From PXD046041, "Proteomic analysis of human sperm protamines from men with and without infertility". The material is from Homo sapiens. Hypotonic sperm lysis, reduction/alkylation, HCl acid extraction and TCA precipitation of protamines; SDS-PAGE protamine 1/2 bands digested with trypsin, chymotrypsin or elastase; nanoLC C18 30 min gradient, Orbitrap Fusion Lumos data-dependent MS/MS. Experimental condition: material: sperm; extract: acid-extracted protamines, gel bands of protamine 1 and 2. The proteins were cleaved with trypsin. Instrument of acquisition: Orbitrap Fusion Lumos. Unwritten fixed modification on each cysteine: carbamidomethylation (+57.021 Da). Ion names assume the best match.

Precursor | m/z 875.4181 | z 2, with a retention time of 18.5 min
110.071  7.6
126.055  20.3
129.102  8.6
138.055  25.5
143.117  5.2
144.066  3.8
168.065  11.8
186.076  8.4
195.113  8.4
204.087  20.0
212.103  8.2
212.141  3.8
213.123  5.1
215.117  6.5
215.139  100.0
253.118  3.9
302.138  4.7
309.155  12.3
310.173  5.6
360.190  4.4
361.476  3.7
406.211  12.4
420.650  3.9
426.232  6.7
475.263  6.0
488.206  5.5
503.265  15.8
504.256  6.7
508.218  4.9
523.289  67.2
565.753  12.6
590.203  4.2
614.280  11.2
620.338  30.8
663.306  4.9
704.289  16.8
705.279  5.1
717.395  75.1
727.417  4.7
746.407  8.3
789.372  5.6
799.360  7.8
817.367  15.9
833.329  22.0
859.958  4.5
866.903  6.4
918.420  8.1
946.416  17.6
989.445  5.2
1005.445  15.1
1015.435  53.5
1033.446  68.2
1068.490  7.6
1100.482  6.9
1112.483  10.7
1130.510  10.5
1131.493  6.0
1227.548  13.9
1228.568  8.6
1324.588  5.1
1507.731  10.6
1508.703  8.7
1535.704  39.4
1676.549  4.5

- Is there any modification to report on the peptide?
  No modification to report.

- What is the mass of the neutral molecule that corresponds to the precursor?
  1748.822 Da = 2 × (m/z − 1.00728).

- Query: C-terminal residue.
  V (valine).

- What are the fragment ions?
  215.139 → y2+ +PV
426.232 → y4+ +PN
523.289 → y5+ +P
620.338 → y6+ +P
717.395 → y7+ +P
704.289 → b6+
833.329 → b7+ +E
946.416 → b8+ +I
1033.446 → b9+ +S
1130.510 → b10+ +P
565.753 → b10++
1227.548 → b11+ +P
614.280 → b11++
1535.704 → b14+ +PPN
1015.435 → b9-H2O+
508.218 → b9-H2O++
1112.483 → b10-H2O+
918.420 → a8+
1005.445 → a9+
866.903 → prec-NH3++
195.113 → int PP
212.103 → int PN
309.155 → int PPN
406.211 → int PPPN
503.265 → int PPPPN

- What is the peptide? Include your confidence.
  TDSREDEISPPPPNPV
How sure: almost certain
Next best: none

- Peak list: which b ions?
  b6, b7, b8, b9, b10, b11 and b14.

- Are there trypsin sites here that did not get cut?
  Missed sites: 1, after R4.

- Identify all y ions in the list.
  y2, y4, y5, y6 and y7.